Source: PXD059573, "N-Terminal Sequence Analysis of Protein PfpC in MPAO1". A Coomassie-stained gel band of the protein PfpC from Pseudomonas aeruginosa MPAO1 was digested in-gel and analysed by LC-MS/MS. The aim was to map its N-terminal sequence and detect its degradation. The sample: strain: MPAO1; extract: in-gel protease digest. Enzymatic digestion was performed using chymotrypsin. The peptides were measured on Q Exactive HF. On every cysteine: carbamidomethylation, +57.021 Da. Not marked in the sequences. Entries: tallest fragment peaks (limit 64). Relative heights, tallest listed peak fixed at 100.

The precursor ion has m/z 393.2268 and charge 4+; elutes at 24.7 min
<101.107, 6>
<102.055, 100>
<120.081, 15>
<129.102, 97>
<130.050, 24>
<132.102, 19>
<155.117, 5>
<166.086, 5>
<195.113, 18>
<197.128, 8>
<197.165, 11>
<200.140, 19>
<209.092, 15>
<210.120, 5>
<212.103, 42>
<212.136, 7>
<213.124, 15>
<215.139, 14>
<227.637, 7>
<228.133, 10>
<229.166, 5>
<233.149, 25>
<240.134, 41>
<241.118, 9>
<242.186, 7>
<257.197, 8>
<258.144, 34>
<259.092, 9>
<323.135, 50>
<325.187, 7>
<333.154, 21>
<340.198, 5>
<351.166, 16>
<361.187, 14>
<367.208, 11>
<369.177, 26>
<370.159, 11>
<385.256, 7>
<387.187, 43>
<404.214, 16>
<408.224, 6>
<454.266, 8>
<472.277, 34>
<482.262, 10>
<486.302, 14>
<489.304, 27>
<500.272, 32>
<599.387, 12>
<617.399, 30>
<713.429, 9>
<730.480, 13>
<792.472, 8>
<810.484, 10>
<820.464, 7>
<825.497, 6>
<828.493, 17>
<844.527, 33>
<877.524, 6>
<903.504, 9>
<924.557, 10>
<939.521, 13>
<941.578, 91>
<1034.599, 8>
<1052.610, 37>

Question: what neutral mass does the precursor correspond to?
In daltons, 1568.878, from (m/z − 1.00728) × 4.

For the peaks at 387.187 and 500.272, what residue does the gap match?
Between the peaks lies a gap of 113.085, matching leucine or isoleucine (L/I), for which the residue mass is 113.084.

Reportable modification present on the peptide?
No modifications to list.

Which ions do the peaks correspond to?
132.10 y1+
233.15 y2+
489.30 y5+
617.40 y6+
730.48 y7+
844.53 y8+
941.58 y9+
258.14 b2+
387.19 b3+
500.27 b4+
215.14 y2-H2O+
472.28 y5-NH3+
599.39 y6-H2O+
924.56 y9-NH3+
1052.61 y10-H2O+
240.13 b2-H2O+
241.12 b2-NH3+
369.18 b3-H2O+
370.16 b3-NH3+
482.26 b4-H2O+
101.11 a1+
200.14 int. NL-CO
212.10 int. PN
228.13 int. NL
242.19 int. LK
257.20 int. KK
259.09 int. EE
325.19 int. PNL
385.26 int. KKGA
102.06 immonium E

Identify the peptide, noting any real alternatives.
KEEIEPNLKKGATL
Conf.: secure, 99%

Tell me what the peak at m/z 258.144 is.
At m/z 258.144: b2+, corresponding to the first 2 residues (KE), charge 1+.

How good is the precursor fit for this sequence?
The theoretical m/z is 393.2266, which gives an error of +0.5 ppm.

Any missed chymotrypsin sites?
1 skipped, after L8.